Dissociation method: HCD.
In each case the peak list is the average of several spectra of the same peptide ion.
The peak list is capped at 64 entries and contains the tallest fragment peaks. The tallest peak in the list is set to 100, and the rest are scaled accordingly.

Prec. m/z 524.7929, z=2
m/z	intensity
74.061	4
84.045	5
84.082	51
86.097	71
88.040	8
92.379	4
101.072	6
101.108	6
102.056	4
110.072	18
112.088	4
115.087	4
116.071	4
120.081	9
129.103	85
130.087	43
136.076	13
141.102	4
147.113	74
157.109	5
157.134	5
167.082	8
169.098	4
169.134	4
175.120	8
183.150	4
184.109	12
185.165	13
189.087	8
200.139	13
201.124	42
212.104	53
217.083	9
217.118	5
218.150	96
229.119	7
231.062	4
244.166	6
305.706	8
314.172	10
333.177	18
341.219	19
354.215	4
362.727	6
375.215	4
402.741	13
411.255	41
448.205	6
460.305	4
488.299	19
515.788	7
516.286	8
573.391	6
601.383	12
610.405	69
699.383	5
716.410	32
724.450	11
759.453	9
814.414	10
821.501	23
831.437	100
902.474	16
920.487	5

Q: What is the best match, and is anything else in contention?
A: RAFLIDDAK
Estimated confidence: 99%

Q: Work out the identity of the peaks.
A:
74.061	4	?
84.045	5	?
84.082	51	immonium K-NH3
86.097	71	immonium L/I
88.040	8	immonium D
92.379	4	?
101.072	6	?
101.108	6	immonium K
102.056	4	?
110.072	18	?
112.088	4	immonium R-NH3
115.087	4	?
116.071	4	?
120.081	9	immonium F
129.103	85	y1-H2O
130.087	43	y1-NH3
136.076	13	?
141.102	4	?
147.113	74	y1
157.109	5	?
157.134	5	?
167.082	8	?
169.098	4	?
169.134	4	?
175.120	8	?
183.150	4	?
184.109	12	?
185.165	13	?
189.087	8	?
200.139	13	y2-H2O
201.124	42	y2-NH3
212.104	53	?
217.083	9	?
217.118	5	?
218.150	96	y2
229.119	7	internal-ID
231.062	4	internal-DD
244.166	6	?
305.706	8	?
314.172	10	?
333.177	18	y3
341.219	19	?
354.215	4	?
362.727	6	?
375.215	4	b3
402.741	13	?
411.255	41	?
448.205	6	y4
460.305	4	a4
488.299	19	b4
515.788	7	parent-H2O²⁺
516.286	8	parent-NH3²⁺
573.391	6	a5
601.383	12	b5
610.405	69	?
699.383	5	b6-NH3
716.410	32	b6
724.450	11	?
759.453	9	?
814.414	10	b7-NH3
821.501	23	?
831.437	100	b7
902.474	16	b8
920.487	5	?

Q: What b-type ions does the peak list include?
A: b3, b4, b5, b6, b7 and b8.

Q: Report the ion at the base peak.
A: For m/z 831.437, the assignment is b7: the first 7 residues (RAFLIDD), charge 1+.

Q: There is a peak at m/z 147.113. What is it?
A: You are looking at y1 at m/z 147.113, which corresponds to the last residue (K), charge 1+.

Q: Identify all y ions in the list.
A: y1, y2, y3 and y4.